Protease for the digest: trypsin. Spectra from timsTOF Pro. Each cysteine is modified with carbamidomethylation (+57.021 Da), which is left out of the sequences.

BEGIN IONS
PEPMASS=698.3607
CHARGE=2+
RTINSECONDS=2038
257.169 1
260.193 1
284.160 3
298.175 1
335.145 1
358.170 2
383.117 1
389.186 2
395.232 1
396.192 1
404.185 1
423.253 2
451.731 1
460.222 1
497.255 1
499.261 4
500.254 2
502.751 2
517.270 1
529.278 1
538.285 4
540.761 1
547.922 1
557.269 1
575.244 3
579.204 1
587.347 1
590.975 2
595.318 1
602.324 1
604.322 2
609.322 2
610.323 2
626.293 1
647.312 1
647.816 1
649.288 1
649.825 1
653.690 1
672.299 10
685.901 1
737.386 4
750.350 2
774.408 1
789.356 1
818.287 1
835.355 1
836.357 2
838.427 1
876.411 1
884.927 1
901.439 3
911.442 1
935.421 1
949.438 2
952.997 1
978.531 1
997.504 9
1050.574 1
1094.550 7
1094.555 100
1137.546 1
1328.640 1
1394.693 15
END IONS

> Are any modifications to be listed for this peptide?
None.

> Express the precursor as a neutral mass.
1394.707 Da [(m/z − 1.00728) × 2].

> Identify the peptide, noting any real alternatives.
1) STLPPYQADYLK (prob. 0.98)

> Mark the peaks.
y2 (260.193); b3-H2O (284.160); y3 (423.253); y8++ (499.261); y4 (538.285); y10-H2O++ (595.318); y10++ (604.322); y5 (609.322); y6 (737.386); y8 (997.504); y9 (1094.550)

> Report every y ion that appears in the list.
y2, y3, y4, y5, y6, y8, y9 and y10.

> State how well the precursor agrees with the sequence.
Theory gives m/z 698.3614; the error is then -1.0 ppm.